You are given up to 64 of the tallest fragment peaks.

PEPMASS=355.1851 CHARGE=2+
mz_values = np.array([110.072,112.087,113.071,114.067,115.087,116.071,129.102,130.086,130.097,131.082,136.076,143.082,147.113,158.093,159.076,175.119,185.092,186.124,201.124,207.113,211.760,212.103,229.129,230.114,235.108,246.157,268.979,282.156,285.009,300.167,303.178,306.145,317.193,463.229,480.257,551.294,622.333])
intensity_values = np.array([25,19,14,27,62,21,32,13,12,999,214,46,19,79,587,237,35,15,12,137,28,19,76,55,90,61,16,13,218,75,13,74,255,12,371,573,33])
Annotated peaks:
m/z 175.119: y1+ +R
m/z 246.157: y2+ +A
m/z 317.193: y3+ +A
m/z 480.257: y4+ +Y
m/z 551.294: y5+ +A
m/z 622.333: y6+ +A
m/z 159.076: b2+ +SA
m/z 230.114: b3+ +A
m/z 158.093: y1-NH3+
m/z 229.129: y2-NH3+
m/z 300.167: y3-NH3+
m/z 463.229: y4-NH3+
m/z 212.103: b3-H2O+
m/z 131.082: a2+
m/z 115.087: int. AA-CO
m/z 143.082: int. AA
m/z 207.113: int. AY-CO
m/z 235.108: int. AY
m/z 306.145: int. AAY
m/z 112.087: immonium R-NH3
m/z 136.076: immonium Y
Interpretation: SAAYAAR - very high
Mods: none
Formula: C30H48N10O10
Calculated monoisotopic mass: 708.3555 Da
Error: +0.2 ppm
Matched intensity: 89%
Bonds covered: 6 of 6
Precursor neutral mass: 708.356 Da
Residues whose order the peaks leave open: none

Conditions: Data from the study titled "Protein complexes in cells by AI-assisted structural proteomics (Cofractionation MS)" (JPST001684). Sample source (organism): Bacillus subtilis subsp. subtilis str. 168. The sample: strain: 168. The proteins had been digested by trypsin. Spectrometer: Q Exactive.